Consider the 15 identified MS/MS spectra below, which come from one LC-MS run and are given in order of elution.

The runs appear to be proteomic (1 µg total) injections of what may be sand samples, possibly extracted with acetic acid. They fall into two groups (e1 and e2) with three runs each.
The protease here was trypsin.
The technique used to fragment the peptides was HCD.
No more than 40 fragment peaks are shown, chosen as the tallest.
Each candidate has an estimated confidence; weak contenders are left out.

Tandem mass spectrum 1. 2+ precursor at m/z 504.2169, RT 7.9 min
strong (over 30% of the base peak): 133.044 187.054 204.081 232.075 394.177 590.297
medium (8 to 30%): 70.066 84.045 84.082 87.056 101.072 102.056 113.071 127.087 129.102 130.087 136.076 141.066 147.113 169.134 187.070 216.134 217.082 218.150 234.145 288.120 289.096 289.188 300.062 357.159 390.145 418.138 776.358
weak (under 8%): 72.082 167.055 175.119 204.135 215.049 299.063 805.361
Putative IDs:
1. C[+57.0215]AGEPVC[+57.0215]SK 0.99
Precursor mass error: -1.9 ppm
Explained intensity: 72%
Cleavages seen: 6 of 8
Explained peaks: 70.066: immonium P, 72.082: immonium V, 84.045: immonium E-H2O, 84.082: immonium K-NH3, 102.056: immonium E, 129.102: y1-H2O+, 130.087: y1-NH3+, 133.044: a1+, 147.113: y1+, 187.070: int GE, 204.081: a2+, 216.134: y2-H2O+, 232.075: b2+, 234.145: y2+, 289.096: b3+, 357.159: int PVC[+57.0215], 390.145: a4+, 394.177: y3+, 418.138: b4+, 590.297: y5+, 776.358: y7+

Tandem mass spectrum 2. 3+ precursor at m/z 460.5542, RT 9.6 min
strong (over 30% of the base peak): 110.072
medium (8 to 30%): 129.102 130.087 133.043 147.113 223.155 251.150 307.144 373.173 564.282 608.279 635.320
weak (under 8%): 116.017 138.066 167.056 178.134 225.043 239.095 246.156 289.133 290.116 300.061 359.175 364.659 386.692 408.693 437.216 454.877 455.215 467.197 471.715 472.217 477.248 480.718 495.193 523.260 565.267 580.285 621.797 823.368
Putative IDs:
1. HLADGNHASGLC[+57.0215]K 0.99
Precursor mass error: -0.3 ppm
Explained intensity: 86%
Cleavages seen: 10 of 12
Explained peaks: 110.072: immonium H, 129.102: y1-H2O+, 130.087: y1-NH3+, 133.043: immonium C(cam), 147.113: y1+, 223.155: a2+, 251.150: b2+, 289.133: y2-H2O+, 290.116: y2-NH3+, 307.144: y2+, 364.659: b7-NH3++, 373.173: b7++, 386.692: y7++, 408.693: b8++, 437.216: b4+, 454.877: precursor-NH3+++, 455.215: precursor-NH3+++ iso1, 471.715: b10-H2O++, 472.217: b10-H2O++ iso1, 477.248: y4+, 480.718: b10++, 564.282: y5+, 580.285: a6+, 608.279: b6+, 621.797: y12++, 635.320: y6+

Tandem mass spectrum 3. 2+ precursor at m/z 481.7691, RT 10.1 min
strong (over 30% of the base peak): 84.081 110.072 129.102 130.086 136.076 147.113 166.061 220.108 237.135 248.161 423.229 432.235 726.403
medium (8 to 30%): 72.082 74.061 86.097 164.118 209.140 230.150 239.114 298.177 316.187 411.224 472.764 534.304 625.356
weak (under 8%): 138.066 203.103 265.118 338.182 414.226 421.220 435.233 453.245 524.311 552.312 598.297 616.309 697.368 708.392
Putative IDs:
1. VHTTIYTK 0.99
Precursor mass error: +0.4 ppm
Explained intensity: 85%
Cleavages seen: 7 of 7
Explained peaks: 72.082: immonium V, 74.061: immonium T, 84.081: immonium K-NH3, 86.097: immonium L/I, 110.072: immonium H, 129.102: y1-H2O+, 130.086: y1-NH3+, 136.076: immonium Y, 147.113: y1+, 203.103: int TT, 209.140: a2+, 230.150: y2-H2O+, 237.135: b2+, 239.114: int HT, 248.161: y2+, 265.118: int YT, 298.177: int TTI-H2O, 316.187: int TTI, 338.182: b3+, 411.224: y3+, 421.220: b4-H2O+, 423.229: y7-H2O++, 432.235: y7++, 453.245: int HTTI, 472.764: precursor-H2O++, 524.311: y4+, 534.304: b5-H2O+, 552.312: b5+, 625.356: y5+, 697.368: b6-H2O+, 708.392: y6-H2O+, 726.403: y6+

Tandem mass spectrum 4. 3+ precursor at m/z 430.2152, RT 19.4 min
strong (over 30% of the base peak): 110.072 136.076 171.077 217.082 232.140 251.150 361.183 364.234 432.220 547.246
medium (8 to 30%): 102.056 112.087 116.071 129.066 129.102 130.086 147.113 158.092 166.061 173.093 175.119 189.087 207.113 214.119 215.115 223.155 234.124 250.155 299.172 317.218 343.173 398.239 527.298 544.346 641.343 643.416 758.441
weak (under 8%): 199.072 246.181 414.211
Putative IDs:
1. IHIYNTDAEGR 0.99
Precursor mass error: +2.3 ppm
Explained intensity: 72%
Cleavages seen: 9 of 10
Explained peaks: 102.056: immonium E, 110.072: immonium H, 112.087: immonium R-NH3, 136.076: immonium Y, 158.092: y1-NH3+, 175.119: y1+, 189.087: int TD-CO, 199.072: int TD-H2O, 215.115: y2-NH3+, 217.082: int TD, 223.155: a2+, 232.140: y2+, 251.150: b2+, 343.173: y3-H2O+, 361.183: y3+, 364.234: b3+, 414.211: y4-H2O+, 432.220: y4+, 527.298: b4+, 547.246: y5+, 641.343: b5+

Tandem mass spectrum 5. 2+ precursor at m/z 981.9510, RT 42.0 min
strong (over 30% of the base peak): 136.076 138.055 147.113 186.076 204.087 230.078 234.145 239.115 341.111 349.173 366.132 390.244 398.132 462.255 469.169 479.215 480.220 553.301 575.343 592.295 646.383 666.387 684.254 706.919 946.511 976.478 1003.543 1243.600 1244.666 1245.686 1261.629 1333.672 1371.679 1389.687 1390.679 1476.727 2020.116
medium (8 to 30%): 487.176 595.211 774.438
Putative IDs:
1. EGGDGASGAEEGTAQALLDSK 0.99
Precursor mass error: +3.1 ppm
Explained intensity: 53%
Cleavages seen: 12 of 20
Explained peaks: 147.113: y1+, 230.078: int GGD, 234.145: y2+, 341.111: b4-H2O+, 349.173: y3+, 398.132: b5-H2O+, 462.255: y4+, 469.169: b6-H2O+, 487.176: b6+, 575.343: y5+, 646.383: y6+, 684.254: b9-H2O+, 774.438: y7+, 946.511: y9+, 1003.543: y10+, 1261.629: y12+, 1371.679: y14-H2O+, 1389.687: y14+, 1390.679: y14+ iso1, 1476.727: y15+

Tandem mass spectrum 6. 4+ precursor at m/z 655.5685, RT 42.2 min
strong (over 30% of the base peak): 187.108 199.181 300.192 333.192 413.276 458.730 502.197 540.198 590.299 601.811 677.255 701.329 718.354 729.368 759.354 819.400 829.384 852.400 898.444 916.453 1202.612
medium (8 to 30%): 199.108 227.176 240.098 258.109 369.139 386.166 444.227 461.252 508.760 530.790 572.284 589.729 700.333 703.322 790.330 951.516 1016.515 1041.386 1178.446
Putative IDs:
1. SVIILHGC[+57.0215]AHNPTGMDPTQEQWK 0.99
Precursor mass error: +3.0 ppm
Explained intensity: 76%
Cleavages seen: 12 of 22
Explained peaks: 187.108: b2+, 199.108: int PT, 199.181: int II-CO, 227.176: int II, 240.098: int QE-H2O, 258.109: int QE, 300.192: b3+, 333.192: y2+, 386.166: int QEQ, 413.276: b4+, 444.227: y3-NH3+, 458.730: y7++, 461.252: y3+, 502.197: int PTGMD, 572.284: y4-H2O+, 590.299: y4+, 601.811: b11++, 701.329: y5-NH3+, 718.354: y5+, 729.368: b14++, 819.400: y6+, 852.400: b16++, 898.444: y7-H2O+, 916.453: y7+, 951.516: b9+, 1202.612: b11+

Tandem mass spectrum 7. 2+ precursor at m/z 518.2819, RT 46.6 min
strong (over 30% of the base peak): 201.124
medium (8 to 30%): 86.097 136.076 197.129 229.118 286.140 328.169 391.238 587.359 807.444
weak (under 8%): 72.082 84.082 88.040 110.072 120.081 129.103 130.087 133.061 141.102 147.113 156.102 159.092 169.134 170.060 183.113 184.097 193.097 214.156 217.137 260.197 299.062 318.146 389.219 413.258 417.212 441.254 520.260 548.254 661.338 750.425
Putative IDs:
1. DIGYPVMIK 0.99
Precursor mass error: +2.1 ppm
Explained intensity: 84%
Cleavages seen: 6 of 8
Explained peaks: 72.082: immonium V, 84.082: immonium K-NH3, 86.097: immonium L/I, 88.040: a1+, 129.103: y1-H2O+, 130.087: y1-NH3+, 136.076: immonium Y, 147.113: y1+, 169.134: int PV-CO, 197.129: int PV, 201.124: a2+, 229.118: b2+, 260.197: y2+, 286.140: b3+, 318.146: int GYP, 328.169: int PVM, 391.238: y3+, 417.212: int GYPV, 441.254: int PVMI, 587.359: y5+, 750.425: y6+, 807.444: y7+

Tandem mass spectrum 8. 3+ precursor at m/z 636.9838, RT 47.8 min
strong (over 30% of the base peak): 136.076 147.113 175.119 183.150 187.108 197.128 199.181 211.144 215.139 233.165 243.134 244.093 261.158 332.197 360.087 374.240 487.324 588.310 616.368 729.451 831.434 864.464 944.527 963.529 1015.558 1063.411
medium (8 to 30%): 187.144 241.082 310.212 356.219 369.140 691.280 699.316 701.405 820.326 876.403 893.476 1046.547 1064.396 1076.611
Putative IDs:
1. EEQAHNEQDVLELINK 0.90
Precursor mass error: +3.7 ppm
Explained intensity: 34%
Cleavages seen: 6 of 15
Explained peaks: 147.113: y1+, 241.082: b2-H2O+, 261.158: y2+, 356.219: int LEL, 369.140: b3-H2O+, 374.240: y3+, 487.324: y4+, 616.368: y5+, 691.280: b6-H2O+, 729.451: y6+, 820.326: b7-H2O+, 1063.411: b9-H2O+, 1064.396: b9-NH3+

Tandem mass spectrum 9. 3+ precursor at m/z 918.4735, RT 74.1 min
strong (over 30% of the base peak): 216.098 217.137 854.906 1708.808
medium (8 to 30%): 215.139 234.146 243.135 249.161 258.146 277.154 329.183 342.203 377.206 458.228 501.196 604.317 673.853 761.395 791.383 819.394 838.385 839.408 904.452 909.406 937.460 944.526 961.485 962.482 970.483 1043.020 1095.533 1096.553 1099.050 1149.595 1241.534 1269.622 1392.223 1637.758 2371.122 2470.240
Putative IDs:
1. SQIEVLYLVAGATSDHVYTESLTEK 0.90
Precursor mass error: +6.5 ppm
Explained intensity: 54%
Cleavages seen: 9 of 24
Explained peaks: 215.139: int LT, 216.098: b2+, 243.135: int IE, 249.161: int LY-CO, 258.146: y2-H2O+, 277.154: int LY, 329.183: b3+, 342.203: int IEV, 377.206: y3+, 458.228: b4+, 819.394: y15++, 854.906: y16++, 904.452: y17++, 970.483: y8+, 1099.050: y20++, 1637.758: y15+, 1708.808: y16+

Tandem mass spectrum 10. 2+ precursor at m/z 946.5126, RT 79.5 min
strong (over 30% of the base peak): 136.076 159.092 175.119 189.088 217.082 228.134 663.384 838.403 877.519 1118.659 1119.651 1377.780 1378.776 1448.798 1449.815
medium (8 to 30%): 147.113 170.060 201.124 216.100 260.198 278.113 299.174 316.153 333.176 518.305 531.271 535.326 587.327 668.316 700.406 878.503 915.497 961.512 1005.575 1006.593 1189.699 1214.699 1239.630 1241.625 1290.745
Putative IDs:
1. SEVQASTALQTIQQFLK 0.99
Precursor mass error: +2.9 ppm
Explained intensity: 50%
Cleavages seen: 12 of 16
Explained peaks: 147.113: y1+, 189.088: a2+, 217.082: b2+, 228.134: int VQ, 260.198: y2+, 299.174: int VQA, 316.153: b3+, 535.326: y4+, 663.384: y5+, 877.519: y7+, 1005.575: y8+, 1118.659: y9+, 1189.699: y10+, 1290.745: y11+, 1377.780: y12+, 1378.776: y12+ iso1

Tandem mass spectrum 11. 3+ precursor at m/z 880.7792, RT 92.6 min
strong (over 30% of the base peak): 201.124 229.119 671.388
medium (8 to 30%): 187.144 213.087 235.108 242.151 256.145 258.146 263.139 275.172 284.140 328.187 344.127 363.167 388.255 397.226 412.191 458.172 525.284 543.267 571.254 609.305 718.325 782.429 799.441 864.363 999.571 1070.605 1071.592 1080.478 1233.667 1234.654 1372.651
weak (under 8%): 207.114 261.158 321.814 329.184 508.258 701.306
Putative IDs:
1. DLVPDMNLFYAQYASIQPWIQK 0.90
Precursor mass error: +2.4 ppm
Explained intensity: 83%
Cleavages seen: 9 of 21
Explained peaks: 201.124: a2+, 207.114: int YA-CO, 213.087: int PD, 229.119: b2+, 235.108: int YA, 242.151: int IQ, 256.145: int PW-CO, 258.146: y2-NH3+, 261.158: int LF, 275.172: y2+, 284.140: int PW, 328.187: b3+, 329.184: int SIQ, 344.127: int PDM, 363.167: int YAQ, 388.255: y3+, 397.226: int PWI, 458.172: int PDMN, 525.284: int IQPW, 571.254: int PDMNL, 671.388: y5+, 718.325: int PDMNLF, 782.429: y6-NH3+, 799.441: y6+, 999.571: y8+, 1070.605: y9+, 1233.667: y10+

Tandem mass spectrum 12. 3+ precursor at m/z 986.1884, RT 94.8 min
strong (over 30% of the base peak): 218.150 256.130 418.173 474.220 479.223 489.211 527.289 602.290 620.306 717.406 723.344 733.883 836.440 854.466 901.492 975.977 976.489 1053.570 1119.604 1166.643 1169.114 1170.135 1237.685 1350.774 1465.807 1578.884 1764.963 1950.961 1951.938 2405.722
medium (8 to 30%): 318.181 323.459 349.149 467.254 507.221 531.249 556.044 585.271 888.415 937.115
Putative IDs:
1. ASGSGFLVGDSLTWIDLAIAQHSADLIAK 0.90
Precursor mass error: +3.1 ppm
Explained intensity: 60%
Cleavages seen: 13 of 28
Explained peaks: 218.150: y2+, 318.181: int GFL, 349.149: int GSGF, 479.223: a6+, 489.211: b6-H2O+, 507.221: b6+, 527.289: y10++, 602.290: b7-H2O+, 620.306: b7+, 717.406: y7+, 854.466: y8+, 1053.570: y10+, 1119.604: y21++, 1166.643: y11+, 1169.114: y22++, 1237.685: y12+, 1350.774: y13+, 1465.807: y14+, 1578.884: y15+, 1764.963: y16+

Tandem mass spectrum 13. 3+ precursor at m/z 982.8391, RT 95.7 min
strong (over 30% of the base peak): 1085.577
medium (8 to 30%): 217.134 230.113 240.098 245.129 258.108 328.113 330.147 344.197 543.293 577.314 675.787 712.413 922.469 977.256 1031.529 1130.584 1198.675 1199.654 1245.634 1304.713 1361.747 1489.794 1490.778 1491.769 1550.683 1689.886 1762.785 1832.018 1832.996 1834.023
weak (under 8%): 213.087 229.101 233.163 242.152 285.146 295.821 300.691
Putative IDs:
1. EQPMTMAINVAASLQYIPFEHILSSR 0.90
Precursor mass error: +5.9 ppm
Explained intensity: 47%
Cleavages seen: 7 of 25
Explained peaks: 229.101: int PM, 230.113: a2+, 240.098: b2-H2O+, 242.152: int LQ, 245.129: y2-NH3+, 258.108: b2+, 330.147: int PMT, 543.293: y9++, 712.413: y6+, 1085.577: y9+, 1198.675: y10+, 1361.747: y11+, 1489.794: y12+, 1689.886: y14+

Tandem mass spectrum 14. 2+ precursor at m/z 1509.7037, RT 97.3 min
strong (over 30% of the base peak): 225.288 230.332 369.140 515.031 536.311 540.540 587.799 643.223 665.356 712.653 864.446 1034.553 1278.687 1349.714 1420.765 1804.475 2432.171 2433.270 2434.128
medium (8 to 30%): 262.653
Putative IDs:
1. EEQAEPDGEEDALNAAAMLGIQAEEFLK 0.90
Precursor mass error: +3.9 ppm
Explained intensity: 56%
Cleavages seen: 8 of 27
Explained peaks: 369.140: b3-H2O+, 536.311: y4+, 643.223: int PDGEED, 665.356: y5+, 864.446: y7+, 1034.553: y9+, 1278.687: y11+, 1349.714: y12+, 1420.765: y13+, 2432.171: y23+

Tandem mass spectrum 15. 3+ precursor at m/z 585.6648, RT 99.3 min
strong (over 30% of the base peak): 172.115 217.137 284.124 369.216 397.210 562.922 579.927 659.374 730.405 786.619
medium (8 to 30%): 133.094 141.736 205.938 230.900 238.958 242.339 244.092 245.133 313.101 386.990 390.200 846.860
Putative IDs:
1. MIPADIIASIAGLVNEK 0.90
Precursor mass error: +4.4 ppm
Explained intensity: 51%
Cleavages seen: 4 of 16
Explained peaks: 217.137: a2+, 245.133: b2+, 284.124: int PAD, 390.200: y3+, 397.210: int IPAD, 659.374: y6+, 730.405: y7+